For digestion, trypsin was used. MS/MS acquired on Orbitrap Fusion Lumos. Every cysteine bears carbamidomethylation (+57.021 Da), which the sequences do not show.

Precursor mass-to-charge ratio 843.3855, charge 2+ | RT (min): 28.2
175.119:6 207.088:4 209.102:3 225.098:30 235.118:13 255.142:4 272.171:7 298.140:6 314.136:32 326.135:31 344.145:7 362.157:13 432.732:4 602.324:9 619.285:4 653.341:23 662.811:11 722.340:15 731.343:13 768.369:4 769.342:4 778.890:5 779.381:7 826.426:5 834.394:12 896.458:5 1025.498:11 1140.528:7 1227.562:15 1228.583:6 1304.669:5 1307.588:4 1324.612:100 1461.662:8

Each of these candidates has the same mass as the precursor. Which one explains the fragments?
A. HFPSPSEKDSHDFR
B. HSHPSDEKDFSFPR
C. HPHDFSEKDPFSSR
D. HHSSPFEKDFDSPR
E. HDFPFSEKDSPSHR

B fits best. Matching b and y ions: 1 for A, 14 for B, 2 for C, 7 for D and 2 for E.

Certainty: almost certain
Ions assigned: 1324.612 y11, 225.098 b2, 653.341 y5, 1227.562 y10, 722.340 y12-H2O²⁺, 235.118 HP internal, 362.157 b3, 731.343 y12²⁺, 662.811 y11²⁺, 1025.498 y8, 1461.662 y12, 344.145 b3-H2O, 272.171 y2, 1140.528 y9, 175.119 y1, 896.458 y7, 255.142 y2-NH3, 1307.588 y11-NH3, 768.369 y6, 207.088 b2-H2O